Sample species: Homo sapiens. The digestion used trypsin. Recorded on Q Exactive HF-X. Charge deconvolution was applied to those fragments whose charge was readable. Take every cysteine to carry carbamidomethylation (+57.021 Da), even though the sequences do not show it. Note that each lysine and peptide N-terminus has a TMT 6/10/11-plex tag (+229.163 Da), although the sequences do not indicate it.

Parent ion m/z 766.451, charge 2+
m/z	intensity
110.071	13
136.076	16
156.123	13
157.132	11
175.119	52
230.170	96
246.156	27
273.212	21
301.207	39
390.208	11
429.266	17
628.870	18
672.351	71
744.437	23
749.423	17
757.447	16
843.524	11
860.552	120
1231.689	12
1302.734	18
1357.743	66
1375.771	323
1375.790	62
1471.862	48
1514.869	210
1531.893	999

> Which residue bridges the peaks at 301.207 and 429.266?
The peaks are 128.059 apart, matching glutamine (Q) with residue mass 128.059.

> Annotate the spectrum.
- 175.119: y1
- 230.170: cleaved tag
- 273.212: a1
- 301.207: b1
- 390.208: y3
- 429.266: b2
- 628.870: b7++
- 672.351: b4
- 757.447: prec-H2O++
- 843.524: y5-NH3
- 860.552: y5
- 1231.689: y8
- 1531.893: prec

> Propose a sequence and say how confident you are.
AQQDKLNTR (prob. 0.99)

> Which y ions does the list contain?
y1, y3, y5 and y8.

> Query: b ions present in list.
b1, b2, b4 and b7.

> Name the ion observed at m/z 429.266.
m/z 429.266, ion b2, the first 2 residues (AQ), charge 1+.

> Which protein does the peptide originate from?
Spectrin beta chain, non-erythrocytic 1 (SPTBN1, Q01082), residues 928 to 936.